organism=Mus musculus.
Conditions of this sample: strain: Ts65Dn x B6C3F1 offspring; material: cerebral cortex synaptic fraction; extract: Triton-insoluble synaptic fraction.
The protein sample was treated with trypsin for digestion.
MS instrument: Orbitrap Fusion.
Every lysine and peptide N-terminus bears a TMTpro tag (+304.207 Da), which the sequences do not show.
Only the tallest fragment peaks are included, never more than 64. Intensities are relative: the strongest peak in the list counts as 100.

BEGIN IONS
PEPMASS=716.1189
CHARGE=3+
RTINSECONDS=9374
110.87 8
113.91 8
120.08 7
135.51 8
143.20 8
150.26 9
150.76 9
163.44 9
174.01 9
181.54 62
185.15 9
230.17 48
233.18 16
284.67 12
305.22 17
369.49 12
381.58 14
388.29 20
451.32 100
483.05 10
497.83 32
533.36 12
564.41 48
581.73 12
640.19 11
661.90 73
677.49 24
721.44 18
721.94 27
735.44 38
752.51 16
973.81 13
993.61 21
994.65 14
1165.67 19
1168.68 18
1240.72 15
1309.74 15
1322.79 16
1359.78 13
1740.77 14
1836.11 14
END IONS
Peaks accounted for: y1 451.32; b7 2+ 661.90; y2 564.41; b8 2+ 735.44; b4 2+ 497.83; y3 677.49; whole tag 305.22; b7 1322.79; b4 994.65; imm(F) 120.08
Best candidate: GKISVNDFIIK [99%]
Modified residues: only the fixed ones
Calculated mass: 2145.3343 Da
Bonds covered: 5 of 10
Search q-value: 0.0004
Precursor neutral mass: 2145.335 Da
Residues whose order the peaks leave open: G1-S4, V5-D7